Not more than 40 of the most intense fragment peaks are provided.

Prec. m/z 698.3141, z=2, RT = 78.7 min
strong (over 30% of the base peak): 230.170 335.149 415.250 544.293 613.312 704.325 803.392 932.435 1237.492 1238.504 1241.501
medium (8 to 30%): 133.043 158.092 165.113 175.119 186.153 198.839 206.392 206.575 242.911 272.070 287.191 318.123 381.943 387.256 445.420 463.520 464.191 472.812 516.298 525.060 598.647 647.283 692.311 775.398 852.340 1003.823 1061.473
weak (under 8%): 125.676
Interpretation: [TMT6plex]-GQEC[Carbamidomethyl]VEEC[Carbamidomethyl]R
How sure: very high
Mods: a TMT 6/10/11-plex tag on the N-terminus, carbamidomethylation on C4 and carbamidomethylation on C8
Precursor error: +1.1 ppm
Share of listed intensity explained: 59%
Bonds covered: 8 of 8
Source protein: Receptor tyrosine-protein kinase erbB-2 (ERBB2, P04626)
Position in protein: 537-545
Species: Homo sapiens
Stretches of unproven order: none
Peak identities: 175.119 y1, 335.149 y2, 464.191 y3, 852.340 y6, 287.191 b1, 415.250 b2, 544.293 b3, 704.325 b4, 803.392 b5, 932.435 b6, 1061.473 b7, 158.092 y1-NH3, 318.123 y2-NH3, 387.256 a2, 516.298 a3, 775.398 a5, 133.043 imm. C(cam), 230.170 tag ion

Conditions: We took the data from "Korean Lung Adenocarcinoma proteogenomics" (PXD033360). The sample comes from Homo sapiens. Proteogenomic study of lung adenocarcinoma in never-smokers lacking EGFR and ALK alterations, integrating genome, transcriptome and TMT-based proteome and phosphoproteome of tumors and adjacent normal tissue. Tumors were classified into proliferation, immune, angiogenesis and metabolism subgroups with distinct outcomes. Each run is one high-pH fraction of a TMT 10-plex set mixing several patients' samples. Experimental condition: material: lung tissue; clinical group: never-smoker lung adenocarcinoma without EGFR or ALK alteration; extract: tryptic peptides, high-pH reversed-phase fraction, global proteome; fraction: 20. For digestion, trypsin was used. The instrument in this experiment was Q Exactive; ions were fragmented by HCD.